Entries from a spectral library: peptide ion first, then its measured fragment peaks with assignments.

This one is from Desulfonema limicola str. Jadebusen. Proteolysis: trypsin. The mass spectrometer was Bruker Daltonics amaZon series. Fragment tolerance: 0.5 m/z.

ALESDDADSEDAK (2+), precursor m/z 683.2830
-----
154.42 : 73
157.00 : 29
185.01 : 49
216.80 : 25
218.01 : 109
332.21 : 208
369.20 : 30
382.40 : 21
385.21 : 32
389.49 : 21
429.21 : 75
462.24 : 66 y4
498.21 : 90 b5-H2O
516.61 : 50
536.47 : 146
549.41 : 198 y5
555.57 : 62
560.40 : 30
568.21 : 90
571.21 : 36
572.41 : 36
591.41 : 415 y11++
591.90 : 287
603.42 : 35 a6
613.31 : 40 b6-H2O
615.26 : 119
627.31 : 131
630.35 : 90
632.40 : 21
636.40 : 25
664.41 : 297 y6
674.24 : 1000 prec-H2O++
703.43 : 610
705.40 : 28
719.33 : 68
735.41 : 166 y7
747.21 : 41
751.21 : 50
755.52 : 103
794.61 : 83
817.52 : 165 b8
850.32 : 215 y8
965.69 : 70
979.61 : 27
996.21 : 33
996.81 : 35
1016.44 : 46
1034.40 : 35
1052.56 : 344 y10
1053.57 : 245 y10 M+1
1130.61 : 56 b11-H2O
1148.50 : 147 b11
1149.61 : 61 b11 M+1
1163.48 : 39 y11-H2O
1181.58 : 267 y11
1201.83 : 67
1206.59 : 37
1220.44 : 32
1408.61 : 224
-----
Est. probability: 99%

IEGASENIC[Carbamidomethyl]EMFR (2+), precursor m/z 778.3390
-----
186.81 : 84
322.17 : 96 y2
341.12 : 60
363.21 : 66
369.62 : 125
371.27 : 112 b4
373.10 : 85
453.08 : 106 y3
490.28 : 62
534.01 : 70
550.16 : 141 y8++
563.45 : 63
565.25 : 51 y4-NH3
566.14 : 551
570.24 : 219
582.41 : 92 y4
588.28 : 61
604.61 : 97
615.01 : 68
628.01 : 51
657.33 : 131 y11++
657.81 : 409
669.21 : 51
671.81 : 108
675.81 : 190
684.55 : 185
715.44 : 208
741.62 : 166
742.30 : 396 y5
759.10 : 1000
767.94 : 100
768.46 : 77
769.57 : 283 prec-H2O++
796.40 : 135 b8-H2O
812.81 : 92
814.36 : 57 b8
823.55 : 259
826.81 : 88
837.41 : 576 y6-H2O
855.22 : 139 y6
856.69 : 172
860.81 : 87
872.51 : 152
882.61 : 70
897.41 : 88
927.41 : 65
958.01 : 87
969.45 : 156 y7
1045.61 : 122
1047.81 : 59
1048.47 : 107
1085.81 : 128
1098.61 : 71 y8
1167.61 : 77 y9-H2O
1185.56 : 164 y9
1209.42 : 194
1227.87 : 143
1304.64 : 72
1314.01 : 94
1365.61 : 53
1501.41 : 159
1513.89 : 104
1559.61 : 65
1733.81 : 73
-----
Est. probability: 99%

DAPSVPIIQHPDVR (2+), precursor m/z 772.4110
-----
185.01 : 73
266.03 : 136 b3-H2O
274.15 : 721 y2
309.06 : 80
335.15 : 235
353.33 : 182 b4-H2O
355.19 : 93
397.22 : 81
425.29 : 94
433.38 : 115
450.61 : 125
452.30 : 681 b5-H2O
466.41 : 65
470.23 : 249 b5
486.47 : 338 y4
529.11 : 105 y9-H2O++
537.95 : 306 y9++
538.23 : 250
567.16 : 113 b6
582.42 : 65
588.02 : 50
607.61 : 58
623.45 : 442 y5
670.41 : 92 y12-H2O++
679.54 : 942 y12++
679.86 : 692
693.21 : 57
704.21 : 69
715.45 : 912
715.89 : 744
729.57 : 184
743.41 : 65
751.63 : 173 y6
753.21 : 63
755.47 : 157
763.96 : 438
769.21 : 93
793.46 : 123 b8
801.66 : 84
813.01 : 139
864.76 : 278 y7
872.48 : 99
907.21 : 58
923.01 : 62
923.61 : 78
977.61 : 49 y8
1017.61 : 69
1031.01 : 75
1041.81 : 54 b10-NH3
1058.95 : 83 b10
1059.67 : 55
1074.75 : 1000 y9
1075.83 : 576 y9 M+1
1076.73 : 52
1077.41 : 73
1085.97 : 131
1092.63 : 59
1157.61 : 56
1270.74 : 434 b12
1353.82 : 50
1371.01 : 53
1507.55 : 60
1527.87 : 815
2522.61 : 98
-----
Est. probability: 99%